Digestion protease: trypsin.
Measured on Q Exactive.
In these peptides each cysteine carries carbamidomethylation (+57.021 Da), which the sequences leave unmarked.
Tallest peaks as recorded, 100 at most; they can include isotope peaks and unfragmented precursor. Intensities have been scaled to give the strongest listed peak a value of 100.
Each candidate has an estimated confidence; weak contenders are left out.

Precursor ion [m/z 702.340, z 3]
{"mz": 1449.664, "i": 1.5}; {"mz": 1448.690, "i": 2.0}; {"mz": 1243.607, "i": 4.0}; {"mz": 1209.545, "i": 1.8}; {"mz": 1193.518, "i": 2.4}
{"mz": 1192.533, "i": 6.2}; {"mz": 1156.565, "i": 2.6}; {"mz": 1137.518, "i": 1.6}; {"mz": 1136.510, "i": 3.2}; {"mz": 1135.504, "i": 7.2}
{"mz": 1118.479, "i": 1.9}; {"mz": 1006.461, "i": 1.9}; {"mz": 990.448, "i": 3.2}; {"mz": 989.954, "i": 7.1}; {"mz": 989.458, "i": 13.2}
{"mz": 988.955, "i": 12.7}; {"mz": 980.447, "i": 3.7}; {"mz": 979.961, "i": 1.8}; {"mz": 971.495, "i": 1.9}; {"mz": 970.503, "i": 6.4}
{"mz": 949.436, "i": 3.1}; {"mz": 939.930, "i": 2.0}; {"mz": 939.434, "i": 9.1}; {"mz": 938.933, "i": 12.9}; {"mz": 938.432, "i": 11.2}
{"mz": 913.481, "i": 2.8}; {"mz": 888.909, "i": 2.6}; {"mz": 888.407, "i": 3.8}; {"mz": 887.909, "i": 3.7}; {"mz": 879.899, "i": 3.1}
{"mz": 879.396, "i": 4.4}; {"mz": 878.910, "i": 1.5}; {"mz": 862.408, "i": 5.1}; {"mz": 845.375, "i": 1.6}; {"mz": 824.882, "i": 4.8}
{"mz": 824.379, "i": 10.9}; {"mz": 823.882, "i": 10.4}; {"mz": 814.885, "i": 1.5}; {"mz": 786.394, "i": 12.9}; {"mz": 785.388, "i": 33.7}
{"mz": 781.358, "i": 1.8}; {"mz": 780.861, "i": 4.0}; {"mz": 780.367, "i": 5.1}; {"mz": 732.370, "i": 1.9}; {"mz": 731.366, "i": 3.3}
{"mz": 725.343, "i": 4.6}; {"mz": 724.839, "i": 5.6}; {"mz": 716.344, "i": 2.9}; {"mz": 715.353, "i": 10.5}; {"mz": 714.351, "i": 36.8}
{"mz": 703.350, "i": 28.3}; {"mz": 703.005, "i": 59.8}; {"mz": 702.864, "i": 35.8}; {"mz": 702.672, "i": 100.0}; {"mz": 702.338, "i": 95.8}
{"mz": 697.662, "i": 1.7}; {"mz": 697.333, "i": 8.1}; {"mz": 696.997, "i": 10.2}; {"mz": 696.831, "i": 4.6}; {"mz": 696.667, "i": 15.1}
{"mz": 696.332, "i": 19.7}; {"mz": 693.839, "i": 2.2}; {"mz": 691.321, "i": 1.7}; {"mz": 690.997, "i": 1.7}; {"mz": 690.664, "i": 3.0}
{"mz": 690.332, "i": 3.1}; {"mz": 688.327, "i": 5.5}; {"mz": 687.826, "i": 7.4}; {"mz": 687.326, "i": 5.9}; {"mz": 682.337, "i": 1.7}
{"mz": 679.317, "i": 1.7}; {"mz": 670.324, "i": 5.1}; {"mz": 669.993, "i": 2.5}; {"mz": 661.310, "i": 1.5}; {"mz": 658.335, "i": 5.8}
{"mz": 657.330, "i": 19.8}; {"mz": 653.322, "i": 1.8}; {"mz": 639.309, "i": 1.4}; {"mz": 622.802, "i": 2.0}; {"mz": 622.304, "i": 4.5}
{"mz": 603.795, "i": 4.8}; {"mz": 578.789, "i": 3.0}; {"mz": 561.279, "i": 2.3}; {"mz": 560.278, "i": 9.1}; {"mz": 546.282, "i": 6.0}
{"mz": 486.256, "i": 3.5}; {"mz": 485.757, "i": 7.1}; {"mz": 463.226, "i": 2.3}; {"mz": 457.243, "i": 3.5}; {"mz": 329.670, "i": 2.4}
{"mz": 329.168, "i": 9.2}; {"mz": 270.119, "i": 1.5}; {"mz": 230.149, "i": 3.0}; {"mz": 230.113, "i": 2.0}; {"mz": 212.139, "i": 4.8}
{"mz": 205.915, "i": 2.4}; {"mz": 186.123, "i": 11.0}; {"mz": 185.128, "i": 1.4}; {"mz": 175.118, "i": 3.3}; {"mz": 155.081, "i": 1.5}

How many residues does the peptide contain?
22 amino acid residues.

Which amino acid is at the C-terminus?
Arginine, R.

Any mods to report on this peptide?
Negative.

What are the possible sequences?
KTTQSGQMSGEGKAGPPGGSSR
Confidence: almost certain

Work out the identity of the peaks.
702.67	parent³⁺ isotope
702.34	parent³⁺
703.01	parent³⁺ 2nd isotope
714.35	y8
785.39	y9
657.33	y7
696.33	b14²⁺
989.46	y21²⁺ isotope
786.39	y9 isotope
938.93	y20²⁺ isotope
988.96	y21²⁺
938.43	y20²⁺
186.12	int. GK
824.38	y18²⁺ isotope
715.35	y8 isotope
823.88	y18²⁺
329.17	y7²⁺
560.28	y6
939.43	y20²⁺ 2nd isotope
687.83	y15²⁺
1135.50	b11
989.95	y21²⁺ 2nd isotope
485.76	y11²⁺
970.50	y11
1192.53	b12
546.28	b5
687.33	b14-H2O²⁺
658.34	y7 isotope
724.84	b15²⁺
688.33	y15²⁺ isotope
780.37	y17²⁺
862.41	b8
824.88	y18²⁺ 2nd isotope
212.14	b2-H2O
725.34	b15²⁺ isotope
696.83	b14²⁺ isotope
622.30	y14²⁺
879.40	y19-NH3²⁺
1243.61	y14
888.41	y19²⁺ isotope
887.91	y19²⁺
980.45	y21-NH3²⁺
486.26	y11²⁺ isotope
457.24	y10²⁺
175.12	y1
731.37	b7
990.45	y21²⁺ 3rd isotope
1136.51	b11 isotope
949.44	b9
879.90	y19-NH3²⁺ isotope
230.15	b2
578.79	y13²⁺
913.48	y10
888.91	y19²⁺ 2nd isotope
1156.57	y13
329.67	y7²⁺ isotope
561.28	y6 isotope
463.23	y5
622.80	y14²⁺ isotope
230.11	int. TQ
939.93	y20²⁺ 3rd isotope
1448.69	b15
1118.48	b11-NH3
1006.46	b10
732.37	b7 isotope
979.96	y21-H2O²⁺
679.32	y15-NH3²⁺
1137.52	b11 2nd isotope
845.38	b8-NH3
878.91	b19²⁺
814.89	y18-H2O²⁺
155.08	int. GP

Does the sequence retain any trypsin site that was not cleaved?
Yes, 2: after K1 and K13.

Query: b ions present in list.
b2, b5, b7, b8, b9, b10, b11, b12, b14, b15 and b19.

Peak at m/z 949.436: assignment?
The ion at m/z 949.436 is b9, corresponding to the first 9 residues (KTTQSGQMS), charge 1+.

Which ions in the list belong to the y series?
y1, y5, y6, y7, y8, y9, y10, y11, y13, y14, y15, y17, y18, y19, y20 and y21.